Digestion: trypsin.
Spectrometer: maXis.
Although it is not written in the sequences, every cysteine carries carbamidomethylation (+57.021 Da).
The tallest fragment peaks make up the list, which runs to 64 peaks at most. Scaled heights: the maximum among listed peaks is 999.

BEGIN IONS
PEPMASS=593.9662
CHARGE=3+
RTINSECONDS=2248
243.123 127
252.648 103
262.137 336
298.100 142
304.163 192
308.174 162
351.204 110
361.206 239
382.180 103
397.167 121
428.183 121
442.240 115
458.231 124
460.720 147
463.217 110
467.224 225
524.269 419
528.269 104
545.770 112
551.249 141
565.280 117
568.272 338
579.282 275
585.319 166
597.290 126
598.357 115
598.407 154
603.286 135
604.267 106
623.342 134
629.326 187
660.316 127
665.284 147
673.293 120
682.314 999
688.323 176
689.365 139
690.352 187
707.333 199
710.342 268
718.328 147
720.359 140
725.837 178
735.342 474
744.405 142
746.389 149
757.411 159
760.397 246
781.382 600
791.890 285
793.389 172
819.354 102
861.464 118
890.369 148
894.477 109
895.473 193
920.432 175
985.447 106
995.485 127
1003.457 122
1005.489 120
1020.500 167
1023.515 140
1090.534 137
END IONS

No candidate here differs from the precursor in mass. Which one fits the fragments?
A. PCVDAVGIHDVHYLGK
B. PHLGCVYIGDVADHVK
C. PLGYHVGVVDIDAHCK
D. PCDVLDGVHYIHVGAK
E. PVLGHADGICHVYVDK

It's E: PVLGHADGICHVYVDK.

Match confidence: almost certain, 99%
Matched peaks:
| m/z | ion |
|---|---|
| 252.648 | b5^2+ |
| 262.137 | y2 |
| 308.174 | int LGH |
| 361.206 | y3 |
| 397.167 | int CHV |
| 460.720 | y7^2+ |
| 524.269 | y4 |
| 545.770 | y9^2+ |
| 579.282 | b11^2+ |
| 603.286 | y10^2+ |
| 623.342 | y5 |
| 690.352 | b7 |
| 707.333 | y12^2+ |
| 710.342 | b13^2+ |
| 760.397 | y6 |
| 920.432 | y7 |
| 1020.500 | b10 |
| 1090.534 | y9 |